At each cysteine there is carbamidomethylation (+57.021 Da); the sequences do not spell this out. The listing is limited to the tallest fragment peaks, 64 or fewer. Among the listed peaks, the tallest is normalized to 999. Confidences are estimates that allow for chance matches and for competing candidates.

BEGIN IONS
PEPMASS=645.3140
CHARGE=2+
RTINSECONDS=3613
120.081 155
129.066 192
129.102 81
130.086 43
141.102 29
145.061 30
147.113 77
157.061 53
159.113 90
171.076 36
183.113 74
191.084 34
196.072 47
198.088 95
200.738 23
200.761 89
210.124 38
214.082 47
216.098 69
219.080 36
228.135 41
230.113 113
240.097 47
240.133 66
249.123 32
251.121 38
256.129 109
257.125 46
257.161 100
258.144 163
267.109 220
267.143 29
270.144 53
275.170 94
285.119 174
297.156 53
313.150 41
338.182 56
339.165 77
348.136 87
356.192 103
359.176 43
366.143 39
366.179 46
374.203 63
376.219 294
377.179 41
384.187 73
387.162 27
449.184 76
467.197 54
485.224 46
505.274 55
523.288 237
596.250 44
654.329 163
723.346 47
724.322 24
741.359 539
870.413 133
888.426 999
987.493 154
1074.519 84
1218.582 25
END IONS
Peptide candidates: {"AGSSVFSMFTQK": "very strong"}
Modified residues: none
Chemical formula: C57H88N14O18S
Calculated mass: 1288.6122 Da
Intensity explained: 69%
Bonds covered: 11 of 11
Protein: Myosin regulatory light chain 2 (LOC409881, A0A7M7GSU9)
Location: 59-70
Order not fixed by the main ion series: none
Marked peaks:
120.081 imm. F
129.066 b2
129.102 y1-H2O
130.086 y1-NH3
145.061 int GS
147.113 y1
191.084 int SM-CO
198.088 b3-H2O
216.098 b3
219.080 int SM
230.113 int TQ
249.123 int FT
257.161 y2-H2O
258.144 y2-NH3
275.170 y2
285.119 b4-H2O
376.219 y3
377.179 int FTQ
384.187 b5-H2O
467.197 int SMFT
505.274 y4-H2O
523.288 y4
654.329 y5
723.346 y6-H2O
741.359 y6
870.413 y7-H2O
888.426 y7
987.493 y8
1074.519 y9
1218.582 y11

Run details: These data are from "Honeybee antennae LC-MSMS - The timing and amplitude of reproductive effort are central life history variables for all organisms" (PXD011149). The biological source of the sample is Apis mellifera. Digested with trypsin. Measurements were performed with Q Exactive as the instrument.